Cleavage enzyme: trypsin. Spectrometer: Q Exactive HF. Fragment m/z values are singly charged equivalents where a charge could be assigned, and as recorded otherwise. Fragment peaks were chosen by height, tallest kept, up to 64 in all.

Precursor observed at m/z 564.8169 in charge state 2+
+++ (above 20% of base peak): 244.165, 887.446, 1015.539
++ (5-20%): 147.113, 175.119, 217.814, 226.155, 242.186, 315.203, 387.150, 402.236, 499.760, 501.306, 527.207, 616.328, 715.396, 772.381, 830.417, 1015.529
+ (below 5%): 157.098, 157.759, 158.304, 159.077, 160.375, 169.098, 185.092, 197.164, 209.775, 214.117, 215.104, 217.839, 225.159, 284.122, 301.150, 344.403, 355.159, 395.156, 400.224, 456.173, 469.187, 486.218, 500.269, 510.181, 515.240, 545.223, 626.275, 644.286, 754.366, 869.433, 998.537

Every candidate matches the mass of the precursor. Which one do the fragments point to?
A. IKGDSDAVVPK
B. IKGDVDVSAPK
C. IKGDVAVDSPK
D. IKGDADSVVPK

Select B (IKGDVDVSAPK). b and y ion matches: 7 for A, 11 for B, 8 for C and 7 for D.

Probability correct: 98%
Assignments: 147.113 y1, 244.165 y2, 315.203 y3, 402.236 y4, 501.306 y5, 616.328 y6, 715.396 y7, 830.417 y8, 887.446 y9, 1015.539 y10, 242.186 b2, 226.155 y2-H2O, 869.433 y9-H2O, 499.760 y10-NH3++, 225.159 b2-NH3, 159.077 internal-SA, 169.098 internal-AP, 215.104 internal-DV, 301.150 internal-KGD, 387.150 internal-GDVD